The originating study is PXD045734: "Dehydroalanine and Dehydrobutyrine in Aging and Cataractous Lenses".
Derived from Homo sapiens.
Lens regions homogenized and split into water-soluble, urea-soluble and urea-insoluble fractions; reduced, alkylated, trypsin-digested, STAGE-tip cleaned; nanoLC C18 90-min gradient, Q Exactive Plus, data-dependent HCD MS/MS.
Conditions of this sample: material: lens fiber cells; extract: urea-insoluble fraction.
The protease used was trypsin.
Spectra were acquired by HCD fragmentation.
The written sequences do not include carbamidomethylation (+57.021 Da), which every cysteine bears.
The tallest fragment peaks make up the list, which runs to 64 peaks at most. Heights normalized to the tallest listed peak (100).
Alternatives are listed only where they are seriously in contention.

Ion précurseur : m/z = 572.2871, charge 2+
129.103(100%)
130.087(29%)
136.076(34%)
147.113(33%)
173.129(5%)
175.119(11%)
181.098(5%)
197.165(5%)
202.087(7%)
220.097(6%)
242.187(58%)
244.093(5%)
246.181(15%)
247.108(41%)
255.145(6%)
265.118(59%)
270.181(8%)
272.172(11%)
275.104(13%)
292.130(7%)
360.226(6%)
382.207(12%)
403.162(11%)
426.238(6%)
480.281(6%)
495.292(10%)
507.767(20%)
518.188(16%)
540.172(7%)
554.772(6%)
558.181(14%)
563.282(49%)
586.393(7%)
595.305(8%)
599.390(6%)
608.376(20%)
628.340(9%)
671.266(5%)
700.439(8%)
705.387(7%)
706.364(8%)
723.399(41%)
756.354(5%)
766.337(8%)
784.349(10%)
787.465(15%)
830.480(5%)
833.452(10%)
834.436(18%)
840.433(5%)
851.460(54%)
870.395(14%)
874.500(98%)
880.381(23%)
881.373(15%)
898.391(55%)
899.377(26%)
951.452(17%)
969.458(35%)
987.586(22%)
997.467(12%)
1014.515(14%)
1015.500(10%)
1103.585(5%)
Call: EYQDLLNVK + a sodium ion in place of a proton (+21.982 Da) (site open), probability 90%
Observed mass: 1142.560 Da
Assigned peaks: 129.103 y1-H2O | 130.087 y1-NH3 | 136.076 imm(Y) | 147.113 y1 | 246.181 y2 | 265.118 a2 | 275.104 b2-H2O | 292.130 int. YQ | 360.226 y3 | 403.162 b3-H2O | 426.238 y7++ | 507.767 y8++ | 540.172 b4-H2O | 558.181 b4 | 563.282 precursor-H2O++ | 586.393 y5 | 671.266 b5 | 705.387 y6-H2O | 723.399 y6 | 756.354 a6 | 766.337 b6-H2O | 784.349 b6 | 833.452 y7-H2O | 834.436 y7-NH3 | 851.460 y7 | 870.395 a7 | 880.381 b7-H2O | 881.373 b7-NH3 | 898.391 b7 | 997.467 b8 | 1014.515 y8